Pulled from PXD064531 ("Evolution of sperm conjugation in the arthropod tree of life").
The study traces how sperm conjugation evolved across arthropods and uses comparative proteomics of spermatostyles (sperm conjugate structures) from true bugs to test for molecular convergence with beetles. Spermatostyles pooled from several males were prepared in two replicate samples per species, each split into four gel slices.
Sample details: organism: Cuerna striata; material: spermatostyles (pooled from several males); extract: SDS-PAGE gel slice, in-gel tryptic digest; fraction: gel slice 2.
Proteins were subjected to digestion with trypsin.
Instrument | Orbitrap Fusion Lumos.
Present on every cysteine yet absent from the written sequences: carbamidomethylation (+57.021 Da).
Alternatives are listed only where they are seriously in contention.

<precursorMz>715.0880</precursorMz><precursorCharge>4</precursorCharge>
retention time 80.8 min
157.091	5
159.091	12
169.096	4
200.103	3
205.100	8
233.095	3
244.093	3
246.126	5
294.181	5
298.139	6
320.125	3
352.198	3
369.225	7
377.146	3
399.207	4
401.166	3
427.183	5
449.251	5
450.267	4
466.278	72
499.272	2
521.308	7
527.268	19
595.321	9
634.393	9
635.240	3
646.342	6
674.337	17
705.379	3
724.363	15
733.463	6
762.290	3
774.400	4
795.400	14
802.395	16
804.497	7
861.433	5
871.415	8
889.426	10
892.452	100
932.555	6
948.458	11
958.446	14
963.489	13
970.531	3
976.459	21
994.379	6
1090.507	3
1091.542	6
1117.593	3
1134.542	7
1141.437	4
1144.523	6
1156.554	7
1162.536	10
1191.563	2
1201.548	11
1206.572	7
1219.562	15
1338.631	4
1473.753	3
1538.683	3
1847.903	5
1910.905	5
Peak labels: y3 +PPR 369.225; y4 +P 466.278; y5 +E 595.321; y6 +E 724.363; y7 +A 795.400; y8 +P 892.452; y9 +A 963.489; y10 +Q 1091.542; y11 +D 1206.572; b3 +RNQ 399.207; b4 +Q 527.268; b5 +F 674.337; b6 +Q 802.395; b7 +S 889.426; b8 +S 976.459; b9 +W 1162.536; b10 +G 1219.562; b13 +FGD 1538.683; y3-17 352.198; y4-17 449.251; b7-18 871.415; b8-18 958.446; b9-18 1144.523; b10-18 1201.548; a4 499.272; a5 646.342; a6 774.400; a7 861.433; a9 1134.542; a10 1191.563; internal AP 169.096; internal QA 200.103; internal DQ 244.093; internal PAE 298.139; internal FGD 320.125; internal GFGD 377.146; internal GDLD 401.166; internal PAEE 427.183; imm. W 159.091
Best hit: RNQQFQSSWGFGDLDQAPAEEPPPR [99%]
Calculated mass: 2856.3216 Da | Precursor error: +0.5 ppm | Matched intensity: 79% | Bond coverage: 18 of 24 | Protein match: Uncharacterized protein (g.33585, A0A1B6ERD3) | Location: 80-104 | Observed mass: 2856.323 Da
Looks chimeric with: TM(+15.99)MYQHADM(+15.99)AGAAVIAGVFK (3+), giving y2 294.181; y5 521.308; y6 634.393; y7 733.463; y8 804.497; y10 932.555; b8 994.379; y15 1473.753